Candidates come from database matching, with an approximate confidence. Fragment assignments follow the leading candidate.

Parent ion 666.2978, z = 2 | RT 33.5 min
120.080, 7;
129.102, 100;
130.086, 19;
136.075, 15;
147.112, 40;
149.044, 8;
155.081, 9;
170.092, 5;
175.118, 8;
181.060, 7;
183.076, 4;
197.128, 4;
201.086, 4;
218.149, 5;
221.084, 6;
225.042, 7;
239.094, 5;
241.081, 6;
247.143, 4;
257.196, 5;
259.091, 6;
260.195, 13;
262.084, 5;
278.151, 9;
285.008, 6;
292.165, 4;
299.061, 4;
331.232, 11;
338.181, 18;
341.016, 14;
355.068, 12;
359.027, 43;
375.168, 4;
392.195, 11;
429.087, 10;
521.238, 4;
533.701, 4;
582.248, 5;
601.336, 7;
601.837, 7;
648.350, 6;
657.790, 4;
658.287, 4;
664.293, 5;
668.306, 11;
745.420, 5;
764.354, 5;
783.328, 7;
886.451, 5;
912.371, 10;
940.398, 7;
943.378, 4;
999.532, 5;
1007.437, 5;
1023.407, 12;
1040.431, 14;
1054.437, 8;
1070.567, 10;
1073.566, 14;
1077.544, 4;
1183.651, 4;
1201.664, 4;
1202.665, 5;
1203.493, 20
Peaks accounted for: 147.112 y1 +K; 278.151 y2 +M; 392.195 y3 +N; 521.238 y4 +E; 668.306 y5 +F; 783.328 y6 +D; 912.371 y7 +E; 1040.431 y8 +Q; 1203.493 y9 +Y; 292.165 b2 +KY; 664.293 b5 +QED; 940.398 b7 +FE; 1054.437 b8 +N; 129.102 y1-H2O; 130.086 y1-NH3; 375.168 y3-NH3; 1023.407 y8-NH3; 657.790 precursor-NH3++; 120.080 imm. F; 136.075 imm. Y; 658.287 precursor-NH3++ M+1
Putative peptide: KYQEDFENMK - high, 99%
Molecular formula: C58H86N14O20S; Theoretical neutral mass: 1330.5864 Da; Mass error: -4.0 ppm
Probably mixed in: KKEEEELIALK, charge 2, m/z 665.38; its peaks: 257.196 b2; 260.195 y2; 331.232 y3; 886.451 b7; 999.532 b8; 1070.567 b9; 1073.566 y9; 1183.651 b10; 1201.664 y10

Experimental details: The sample material stems from Mus musculus. The sample: strain: C57BL/6J; material: quadriceps muscle; extract: multiplexed kinase inhibitor bead enrichment. Enzymatic digestion was performed using trypsin. Recorded with HCD fragmentation (instrument: Q Exactive HF).